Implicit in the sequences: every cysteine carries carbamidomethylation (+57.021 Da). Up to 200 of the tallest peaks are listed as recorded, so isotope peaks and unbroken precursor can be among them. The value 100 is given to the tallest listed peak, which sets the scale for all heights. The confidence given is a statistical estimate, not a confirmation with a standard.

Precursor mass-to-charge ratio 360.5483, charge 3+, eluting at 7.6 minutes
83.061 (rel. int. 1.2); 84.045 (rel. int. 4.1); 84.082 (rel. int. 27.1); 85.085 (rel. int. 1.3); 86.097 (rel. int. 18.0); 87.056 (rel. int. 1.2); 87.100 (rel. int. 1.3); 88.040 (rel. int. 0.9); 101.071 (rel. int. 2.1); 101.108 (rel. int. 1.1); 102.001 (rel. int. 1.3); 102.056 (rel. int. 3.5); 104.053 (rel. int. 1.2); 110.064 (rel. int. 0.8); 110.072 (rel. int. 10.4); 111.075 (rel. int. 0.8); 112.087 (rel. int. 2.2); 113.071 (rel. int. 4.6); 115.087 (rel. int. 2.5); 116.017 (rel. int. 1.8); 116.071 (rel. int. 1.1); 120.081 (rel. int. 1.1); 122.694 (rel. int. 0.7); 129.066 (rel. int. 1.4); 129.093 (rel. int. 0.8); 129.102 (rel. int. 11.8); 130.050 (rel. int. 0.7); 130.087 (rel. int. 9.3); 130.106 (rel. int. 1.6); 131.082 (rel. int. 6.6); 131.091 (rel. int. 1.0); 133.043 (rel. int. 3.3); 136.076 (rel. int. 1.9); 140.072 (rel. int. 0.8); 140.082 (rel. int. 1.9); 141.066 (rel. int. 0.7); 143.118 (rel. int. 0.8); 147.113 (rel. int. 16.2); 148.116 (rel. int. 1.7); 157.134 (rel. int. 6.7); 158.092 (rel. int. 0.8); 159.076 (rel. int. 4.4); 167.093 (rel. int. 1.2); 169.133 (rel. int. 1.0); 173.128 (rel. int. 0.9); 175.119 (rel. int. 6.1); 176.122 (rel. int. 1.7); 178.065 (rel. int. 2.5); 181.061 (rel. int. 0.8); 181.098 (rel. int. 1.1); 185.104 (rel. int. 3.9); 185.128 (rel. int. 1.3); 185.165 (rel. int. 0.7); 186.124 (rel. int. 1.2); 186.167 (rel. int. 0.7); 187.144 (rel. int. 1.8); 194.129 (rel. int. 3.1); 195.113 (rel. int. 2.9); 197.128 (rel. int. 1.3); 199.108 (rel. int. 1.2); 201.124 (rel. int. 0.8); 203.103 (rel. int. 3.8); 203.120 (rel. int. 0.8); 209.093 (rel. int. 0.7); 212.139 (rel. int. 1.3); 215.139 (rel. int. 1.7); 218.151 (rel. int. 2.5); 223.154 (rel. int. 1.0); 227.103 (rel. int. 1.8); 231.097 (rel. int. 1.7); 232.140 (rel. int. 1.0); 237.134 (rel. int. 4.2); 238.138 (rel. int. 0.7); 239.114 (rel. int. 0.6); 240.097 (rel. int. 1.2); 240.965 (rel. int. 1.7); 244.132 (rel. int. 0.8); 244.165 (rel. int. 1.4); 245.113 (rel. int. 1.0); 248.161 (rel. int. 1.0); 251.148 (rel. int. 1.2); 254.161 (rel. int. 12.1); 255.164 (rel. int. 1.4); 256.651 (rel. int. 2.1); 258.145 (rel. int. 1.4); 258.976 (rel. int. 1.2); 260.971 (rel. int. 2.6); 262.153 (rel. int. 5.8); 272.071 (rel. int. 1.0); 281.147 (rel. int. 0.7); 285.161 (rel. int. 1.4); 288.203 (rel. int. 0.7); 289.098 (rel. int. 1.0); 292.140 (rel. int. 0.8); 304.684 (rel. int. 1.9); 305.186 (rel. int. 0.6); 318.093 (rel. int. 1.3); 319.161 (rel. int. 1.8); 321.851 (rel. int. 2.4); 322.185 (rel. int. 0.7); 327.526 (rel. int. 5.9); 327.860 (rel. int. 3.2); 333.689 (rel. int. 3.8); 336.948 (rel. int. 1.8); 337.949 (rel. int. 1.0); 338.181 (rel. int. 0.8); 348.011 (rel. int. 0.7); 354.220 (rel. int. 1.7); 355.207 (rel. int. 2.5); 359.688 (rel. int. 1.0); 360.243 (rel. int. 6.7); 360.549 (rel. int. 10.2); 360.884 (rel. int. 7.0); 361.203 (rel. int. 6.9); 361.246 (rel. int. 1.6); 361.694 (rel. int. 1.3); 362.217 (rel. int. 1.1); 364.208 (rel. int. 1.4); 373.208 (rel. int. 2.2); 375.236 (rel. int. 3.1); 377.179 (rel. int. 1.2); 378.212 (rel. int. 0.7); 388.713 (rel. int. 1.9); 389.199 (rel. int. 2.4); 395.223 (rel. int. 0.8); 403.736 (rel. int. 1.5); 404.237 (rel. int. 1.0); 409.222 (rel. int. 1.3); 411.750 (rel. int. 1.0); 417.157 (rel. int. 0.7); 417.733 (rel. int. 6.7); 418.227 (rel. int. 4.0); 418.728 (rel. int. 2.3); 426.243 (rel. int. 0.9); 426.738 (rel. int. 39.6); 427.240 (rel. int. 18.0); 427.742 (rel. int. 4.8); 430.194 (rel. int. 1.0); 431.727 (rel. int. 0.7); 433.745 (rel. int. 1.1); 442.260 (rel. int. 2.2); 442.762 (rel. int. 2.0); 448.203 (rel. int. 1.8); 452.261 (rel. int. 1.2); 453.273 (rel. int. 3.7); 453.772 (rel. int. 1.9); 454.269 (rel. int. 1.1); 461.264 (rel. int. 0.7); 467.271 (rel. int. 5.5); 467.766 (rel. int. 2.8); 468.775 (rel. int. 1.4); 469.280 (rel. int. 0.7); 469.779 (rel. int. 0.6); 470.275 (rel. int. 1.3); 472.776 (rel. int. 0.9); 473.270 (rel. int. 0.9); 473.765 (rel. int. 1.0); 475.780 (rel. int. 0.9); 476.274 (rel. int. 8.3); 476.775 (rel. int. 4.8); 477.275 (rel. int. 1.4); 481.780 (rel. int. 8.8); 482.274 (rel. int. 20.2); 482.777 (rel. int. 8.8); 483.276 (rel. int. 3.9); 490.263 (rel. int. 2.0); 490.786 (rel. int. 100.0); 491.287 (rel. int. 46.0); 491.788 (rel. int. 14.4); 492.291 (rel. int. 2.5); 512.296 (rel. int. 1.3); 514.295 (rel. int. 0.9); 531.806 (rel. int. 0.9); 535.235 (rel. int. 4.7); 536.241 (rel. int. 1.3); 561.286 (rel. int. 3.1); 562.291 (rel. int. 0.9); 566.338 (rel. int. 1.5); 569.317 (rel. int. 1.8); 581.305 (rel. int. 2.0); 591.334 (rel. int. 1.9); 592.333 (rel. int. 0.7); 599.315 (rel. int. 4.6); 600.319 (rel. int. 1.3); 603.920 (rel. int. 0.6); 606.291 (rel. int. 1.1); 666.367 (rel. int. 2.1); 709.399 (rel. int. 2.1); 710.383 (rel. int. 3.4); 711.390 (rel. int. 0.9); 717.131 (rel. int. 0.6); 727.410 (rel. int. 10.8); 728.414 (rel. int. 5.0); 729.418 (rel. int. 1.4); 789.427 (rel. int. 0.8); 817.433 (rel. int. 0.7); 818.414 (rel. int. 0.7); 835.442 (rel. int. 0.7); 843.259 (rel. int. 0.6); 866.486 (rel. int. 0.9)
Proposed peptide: VPRPTRPEK
Confidence: strong
Bonds covered: 5 of 8 | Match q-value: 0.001 | Observed mass: 1078.623 Da
Annotation: y8²⁺ at 490.786, y8²⁺+i at 491.287, K-NH3 immonium at 84.082, y8-NH3²⁺ at 482.274, y1 at 147.113, y8²⁺+2i at 491.788, y1-H2O at 129.102, y6 at 727.410, prec³⁺ at 360.549, y1-NH3 at 130.087, y8-H2O²⁺ at 481.780, y8-NH3²⁺+i at 482.777, prec³⁺+i at 360.884, y8³⁺ at 327.526, b8²⁺ at 467.271, y6+i at 728.414, E-H2O immonium at 84.045, y8-NH3²⁺+2i at 483.276, E immonium at 102.056, y6-NH3 at 710.383, y8³⁺+i at 327.860, y8²⁺+3i at 492.291, y6-H2O²⁺ at 355.207, y7²⁺ at 442.260, R-NH3 immonium at 112.087, y3 at 373.208, y6-H2O at 709.399, y7²⁺+i at 442.762, PTRPE internal at 581.305, b6²⁺ at 354.220, y1+i at 148.116, y1-H2O+i at 130.106, y2-H2O at 258.145, y6²⁺ at 364.208, y6+2i at 729.418, b2 at 197.128, K-NH3 immonium+i at 85.085, PRPT internal at 452.261, y7-NH3²⁺ at 433.745, K immonium at 101.108, y1-NH3+i at 131.091, a2 at 169.133, y6-NH3+i at 711.390, y7-NH3 at 866.486

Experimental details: Digestion of the proteins employed trypsin. The fragments were produced by HCD.